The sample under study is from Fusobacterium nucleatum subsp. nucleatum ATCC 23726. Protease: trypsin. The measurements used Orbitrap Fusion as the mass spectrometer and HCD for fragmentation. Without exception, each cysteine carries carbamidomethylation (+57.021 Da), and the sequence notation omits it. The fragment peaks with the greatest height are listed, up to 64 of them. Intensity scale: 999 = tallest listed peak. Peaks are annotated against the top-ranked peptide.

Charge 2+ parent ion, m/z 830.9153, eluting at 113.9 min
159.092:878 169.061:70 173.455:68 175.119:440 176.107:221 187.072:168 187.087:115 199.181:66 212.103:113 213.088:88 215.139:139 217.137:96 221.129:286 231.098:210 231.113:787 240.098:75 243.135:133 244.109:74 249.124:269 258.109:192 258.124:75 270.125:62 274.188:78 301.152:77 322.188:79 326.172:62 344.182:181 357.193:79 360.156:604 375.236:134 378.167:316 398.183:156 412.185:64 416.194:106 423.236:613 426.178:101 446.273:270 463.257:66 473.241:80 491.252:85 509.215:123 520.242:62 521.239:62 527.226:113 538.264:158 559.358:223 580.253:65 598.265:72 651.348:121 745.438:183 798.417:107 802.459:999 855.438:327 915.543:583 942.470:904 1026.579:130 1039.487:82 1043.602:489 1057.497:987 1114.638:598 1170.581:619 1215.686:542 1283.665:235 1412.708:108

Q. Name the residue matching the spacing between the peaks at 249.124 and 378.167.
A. Subtraction gives 129.043, which matches the residue mass of glutamate (E) (129.043).

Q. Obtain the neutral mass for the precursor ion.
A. M = (m/z − 1.00728) × 2 = 1659.816 Da.

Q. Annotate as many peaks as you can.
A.
| m/z | ion |
|---|---|
| 175.119 | y1 |
| 322.188 | y2 |
| 423.236 | y3 |
| 538.264 | y4 |
| 651.348 | y5 |
| 798.417 | y6 |
| 855.438 | y7 |
| 942.470 | y8 |
| 1057.497 | y9 |
| 1170.581 | y10 |
| 1283.665 | y11 |
| 1412.708 | y12 |
| 249.124 | b2 |
| 378.167 | b3 |
| 491.252 | b4 |
| 521.239 | y4-NH3 |
| 1039.487 | y9-H2O |
| 231.113 | b2-H2O |
| 360.156 | b3-H2O |
| 473.241 | b4-H2O |
| 221.129 | a2 |
| 463.257 | a4 |
| 213.088 | internal-TE-H2O |
| 215.139 | internal-EL-CO |
| 231.098 | internal-TE |
| 243.135 | internal-EL |
| 326.172 | internal-TEL-H2O |
| 344.182 | internal-TEL |

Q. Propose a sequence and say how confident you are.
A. FTELLDSGFIDTFR, very strong
Another precursor seems to contribute: EGAWTAQLGWIATVR [z=2] - b2 187.072, b3 258.109, y2 274.188, y3 375.236, y4 446.273, y5 559.358, y6 745.438, y7 802.459, y8 915.543, y9 1043.602, y10 1114.638, y11 1215.686